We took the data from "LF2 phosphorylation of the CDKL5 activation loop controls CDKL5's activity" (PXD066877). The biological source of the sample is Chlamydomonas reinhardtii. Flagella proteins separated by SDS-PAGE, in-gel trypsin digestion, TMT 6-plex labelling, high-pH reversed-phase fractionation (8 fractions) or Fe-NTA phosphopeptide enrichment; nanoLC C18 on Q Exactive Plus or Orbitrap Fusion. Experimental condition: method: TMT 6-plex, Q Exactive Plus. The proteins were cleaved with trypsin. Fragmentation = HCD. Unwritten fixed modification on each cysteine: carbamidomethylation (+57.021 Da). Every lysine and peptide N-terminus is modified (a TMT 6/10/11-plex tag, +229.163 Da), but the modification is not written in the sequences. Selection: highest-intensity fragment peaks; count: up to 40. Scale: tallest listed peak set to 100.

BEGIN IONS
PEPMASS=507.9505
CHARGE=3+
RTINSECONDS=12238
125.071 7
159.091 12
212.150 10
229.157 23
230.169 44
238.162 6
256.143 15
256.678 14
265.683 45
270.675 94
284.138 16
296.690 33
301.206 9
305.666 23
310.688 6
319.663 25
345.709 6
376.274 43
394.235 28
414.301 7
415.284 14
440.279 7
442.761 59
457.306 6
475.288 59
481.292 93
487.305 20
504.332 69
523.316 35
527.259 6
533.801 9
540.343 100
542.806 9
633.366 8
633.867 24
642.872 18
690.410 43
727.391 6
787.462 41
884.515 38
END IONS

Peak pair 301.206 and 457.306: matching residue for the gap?
The separation is 156.100, consistent with arginine (R) at residue mass 156.101.

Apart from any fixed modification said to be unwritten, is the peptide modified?
Yes - phosphorylation on T3.

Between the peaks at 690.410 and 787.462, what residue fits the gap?
That is a gap of 97.052, so it matches proline (P) (residue mass 97.053).

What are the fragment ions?
376.27 = y1 | 504.33 = y2 | 690.41 = y3 | 345.71 = y3 2+ | 787.46 = y4 | 394.24 = y4 2+ | 884.52 = y5 | 442.76 = y5 2+ | 301.21 = b1 | 457.31 = b2 | 229.16 = b2 2+ | 319.66 = b3 2+ | 487.31 = y2-NH3 | 440.28 = b2-NH3 | 540.34 = b3-H3PO4 | 270.68 = b3-H3PO4 2+ | 475.29 = parent-H3PO4 3+ | 256.14 = int PW-CO | 284.14 = int PW | 159.09 = W immonium | 230.17 = tag ion

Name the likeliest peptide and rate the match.
1. ART(+79.97)PPWQK (almost certain)